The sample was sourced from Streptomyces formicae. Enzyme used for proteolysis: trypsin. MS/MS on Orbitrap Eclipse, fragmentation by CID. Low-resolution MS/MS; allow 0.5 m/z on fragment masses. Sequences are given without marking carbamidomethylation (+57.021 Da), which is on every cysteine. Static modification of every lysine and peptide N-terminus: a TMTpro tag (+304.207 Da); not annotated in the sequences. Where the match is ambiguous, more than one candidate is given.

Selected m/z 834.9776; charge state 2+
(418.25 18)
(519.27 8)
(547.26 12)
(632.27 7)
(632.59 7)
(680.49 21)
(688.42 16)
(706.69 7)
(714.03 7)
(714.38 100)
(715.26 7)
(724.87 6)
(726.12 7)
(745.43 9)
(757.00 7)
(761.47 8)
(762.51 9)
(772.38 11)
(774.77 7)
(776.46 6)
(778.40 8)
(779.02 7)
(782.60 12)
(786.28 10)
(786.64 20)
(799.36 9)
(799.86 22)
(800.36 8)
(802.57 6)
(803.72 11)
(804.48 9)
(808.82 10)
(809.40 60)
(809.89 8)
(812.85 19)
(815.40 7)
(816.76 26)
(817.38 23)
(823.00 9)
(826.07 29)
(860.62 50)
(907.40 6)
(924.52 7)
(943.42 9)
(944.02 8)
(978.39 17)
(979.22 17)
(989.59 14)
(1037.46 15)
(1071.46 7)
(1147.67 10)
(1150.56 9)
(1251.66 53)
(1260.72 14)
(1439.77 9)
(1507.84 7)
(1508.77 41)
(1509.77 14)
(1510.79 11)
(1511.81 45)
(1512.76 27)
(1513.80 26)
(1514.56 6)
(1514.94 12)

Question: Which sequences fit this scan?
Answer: LTLLDETGISFR (high)

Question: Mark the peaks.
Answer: 680.49 y6, 809.40 y7, 924.52 y8, 1037.46 y9, 1150.56 y10, 1251.66 y11, 418.25 b1, 632.59 b3, 745.43 b4, 860.62 b5, 989.59 b6, 1147.67 b8, 1260.72 b9, 907.40 y8-NH3, 519.27 b2 or y9++, 826.07 prec-H2O++

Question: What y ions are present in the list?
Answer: y6, y7, y8, y9, y10 and y11.

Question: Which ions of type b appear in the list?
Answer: b1, b3, b4, b5, b6, b8 and b9.

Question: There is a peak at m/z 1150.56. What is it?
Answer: That peak, m/z 1150.56, is y10: the last 10 residues (LLDETGISFR), charge 1+.

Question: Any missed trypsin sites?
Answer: None were missed.